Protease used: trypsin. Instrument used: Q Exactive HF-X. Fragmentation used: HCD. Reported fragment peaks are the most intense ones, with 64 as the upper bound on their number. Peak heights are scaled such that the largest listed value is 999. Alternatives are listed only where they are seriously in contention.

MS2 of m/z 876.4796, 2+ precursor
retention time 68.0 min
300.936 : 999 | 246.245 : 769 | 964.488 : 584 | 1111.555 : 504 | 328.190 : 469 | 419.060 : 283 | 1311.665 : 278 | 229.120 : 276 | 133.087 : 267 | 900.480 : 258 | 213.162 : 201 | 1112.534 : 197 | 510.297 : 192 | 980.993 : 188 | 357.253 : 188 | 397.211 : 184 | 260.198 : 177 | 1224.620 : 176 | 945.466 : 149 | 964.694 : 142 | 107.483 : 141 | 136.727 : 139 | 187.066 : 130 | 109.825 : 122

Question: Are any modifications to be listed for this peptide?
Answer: Affirmative: oxidation on M10.

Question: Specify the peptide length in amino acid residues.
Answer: 15 residues long.

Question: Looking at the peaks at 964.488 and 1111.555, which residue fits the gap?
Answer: Delta = 147.067; match: phenylalanine (F) (residue mass 147.068).

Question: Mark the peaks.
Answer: 260.198 [y2 +LK]; 357.253 [y3 +P]; 964.488 [y8]; 1111.555 [y9 +F]; 1311.665 [y11 +SL]; 229.120 [b2 +ID]; 328.190 [b3 +V]; 510.297 [b5-18]; 213.162 [internal VL]

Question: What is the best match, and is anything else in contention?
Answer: IDVLSLFPDM(ox)FTPLK (prob. 99%)

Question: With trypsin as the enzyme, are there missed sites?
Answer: Missed sites: 0.

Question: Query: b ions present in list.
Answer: b2 and b3.

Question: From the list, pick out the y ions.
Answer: y2, y3, y8, y9 and y11.

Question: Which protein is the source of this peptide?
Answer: tRNA (guanine-N(1)-)-methyltransferase (trmD, A0AB35FYR1, Leuconostoc gelidum), residues 3 to 17 (other genes whose proteins hold it: 1).